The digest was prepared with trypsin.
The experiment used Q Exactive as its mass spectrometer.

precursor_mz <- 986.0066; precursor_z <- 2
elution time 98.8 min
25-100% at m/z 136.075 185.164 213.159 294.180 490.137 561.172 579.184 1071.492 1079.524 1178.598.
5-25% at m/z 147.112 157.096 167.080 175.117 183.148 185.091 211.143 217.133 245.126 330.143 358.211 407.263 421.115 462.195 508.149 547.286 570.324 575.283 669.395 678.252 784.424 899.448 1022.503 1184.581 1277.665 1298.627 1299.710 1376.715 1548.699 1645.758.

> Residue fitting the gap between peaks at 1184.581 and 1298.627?
Peak-to-peak difference 114.046; matches asparagine (N), residue mass 114.043.

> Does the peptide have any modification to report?
No, nothing to report.

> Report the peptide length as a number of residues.
The peptide has 17 residues.

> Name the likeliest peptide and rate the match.
LVIPSYNLGDDDVYLFK (confidence 99%)

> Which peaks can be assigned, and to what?
b2 213.159 | a2 185.164 | Y immonium 136.075 | y2 294.180 | y9 1071.492 | int(PS) 185.091 | int(PSYN) 462.195 | y1 147.112 | y14 1645.758 | int(PS-CO) 157.096 | y4 570.324 | y3 407.263 | y10 1184.581 | int(PSYNL) 575.283 | int(PS-H2O) 167.080 | int(IP) 211.143 | y5 669.395 | y11 1298.627 | y7 899.448 | y13 1548.699 | int(IP-CO) 183.148 | y6 784.424

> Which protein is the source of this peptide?
Putative Patatin-like phospholipase (NITMOv2_3043, A0A0K2GER8), residues 122 to 138.

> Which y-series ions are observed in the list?
y1, y2, y3, y4, y5, y6, y7, y9, y10, y11, y13 and y14.

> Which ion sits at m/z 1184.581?
The ion observed at m/z 1184.581 is y10. It represents the last 10 residues (LGDDDVYLFK), charge 1+.

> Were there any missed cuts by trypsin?
Missed sites: 0.